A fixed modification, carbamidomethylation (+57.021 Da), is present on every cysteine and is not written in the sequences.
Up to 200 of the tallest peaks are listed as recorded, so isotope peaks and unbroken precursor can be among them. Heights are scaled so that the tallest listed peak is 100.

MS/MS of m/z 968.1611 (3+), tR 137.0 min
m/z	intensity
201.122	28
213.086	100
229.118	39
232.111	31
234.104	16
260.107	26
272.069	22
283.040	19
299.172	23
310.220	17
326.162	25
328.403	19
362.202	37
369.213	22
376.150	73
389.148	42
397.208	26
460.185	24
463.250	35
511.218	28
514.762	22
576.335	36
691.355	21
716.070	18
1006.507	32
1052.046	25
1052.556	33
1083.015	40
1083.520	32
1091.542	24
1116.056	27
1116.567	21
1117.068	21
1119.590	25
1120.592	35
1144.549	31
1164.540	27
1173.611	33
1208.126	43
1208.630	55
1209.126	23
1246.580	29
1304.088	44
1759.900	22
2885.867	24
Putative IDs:
1) VECVALEWRPGSTGQILSDLDLTSQK: 90%
Modifications: only the fixed ones; Formula: C125H204N34O43S; Calculated monoisotopic mass: 2901.4542 Da; Precursor mass error: +2.5 ppm; Explained intensity: 40%; Backbone bonds with an ion: 11 of 25; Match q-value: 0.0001; Organism: Sparus aurata; Precursor neutral mass: 2901.461 Da; Residues the ladder does not order: V1-E2, A5-L6, E7-R9, P10-I16, S18-L20, S24-K26
Peak annotations: 362.202 [y3], 463.250 [y4], 576.335 [y5], 691.355 [y6], 1006.507 [y9], 1119.590 [y10], 1759.900 [y17], 1116.056 [y20^2], 1208.126 [y22^2], 229.118 [b2], 389.148 [b3], 201.122 [a2], 299.172 [int GQI], 460.185 [int ECVA], 1116.567 [y20^2 iso1], 1117.068 [y20^2 iso2], 1208.630 [y22^2 iso1], 1209.126 [y22^2 iso2]

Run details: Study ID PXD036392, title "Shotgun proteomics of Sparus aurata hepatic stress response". Sample organism: Sparus aurata. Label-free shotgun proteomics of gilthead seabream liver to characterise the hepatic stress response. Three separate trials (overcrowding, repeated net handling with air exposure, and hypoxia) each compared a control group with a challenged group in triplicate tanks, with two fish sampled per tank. Recorded for this sample: material: liver; trial: net handling; time: 45 days. Cleaved with trypsin. Measured on Q Exactive.